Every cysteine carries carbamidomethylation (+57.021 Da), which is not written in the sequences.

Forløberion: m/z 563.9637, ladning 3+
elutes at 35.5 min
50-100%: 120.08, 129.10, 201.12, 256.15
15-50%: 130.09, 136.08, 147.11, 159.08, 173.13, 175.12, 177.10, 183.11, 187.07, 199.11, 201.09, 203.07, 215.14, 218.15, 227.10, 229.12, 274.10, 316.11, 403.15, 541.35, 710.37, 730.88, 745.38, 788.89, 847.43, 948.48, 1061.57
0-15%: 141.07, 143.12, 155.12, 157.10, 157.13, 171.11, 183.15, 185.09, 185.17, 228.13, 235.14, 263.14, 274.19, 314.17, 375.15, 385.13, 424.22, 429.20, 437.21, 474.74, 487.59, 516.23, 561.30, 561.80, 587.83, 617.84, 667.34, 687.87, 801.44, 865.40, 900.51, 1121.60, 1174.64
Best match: LSDAEIITHYETVAK
ID confidence: 99%
Modifications: none; Chemical formula: C75H120N18O26; Theoretical neutral mass: 1688.8621 Da; Explained intensity: 47%; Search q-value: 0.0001; Source protein: Dihydrodipicolinate synthase family protein (MXAN_6731, Q1CXM5); Protein's organism: Myxococcus xanthus; Measured neutral mass: 1688.869 Da; Residues whose order the peaks leave open: A4-E5, Y10-V13
Annotation:
147.11	y1
218.15	y2
710.37	y6
847.43	y7
424.22	y7++
948.48	y8
474.74	y8++
1061.57	y9
1174.64	y10
587.83	y10++
687.87	y12++
745.38	y13++
788.89	y14++
201.12	b2
516.23	b5
129.10	y1-H2O
130.09	y1-NH3
183.11	b2-H2O
173.13	a2
274.10	internal SDA
314.17	internal AEI
316.11	internal DAE
403.15	internal SDAE
429.20	internal DAEI
136.08	immonium Y

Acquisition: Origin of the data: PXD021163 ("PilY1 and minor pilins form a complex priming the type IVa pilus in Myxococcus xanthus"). organism=Myxococcus xanthus DK 1622. Recorded for this sample: strain: DK1622 derivative. The sample was digested using trypsin. For these measurements the instrument was Q Exactive.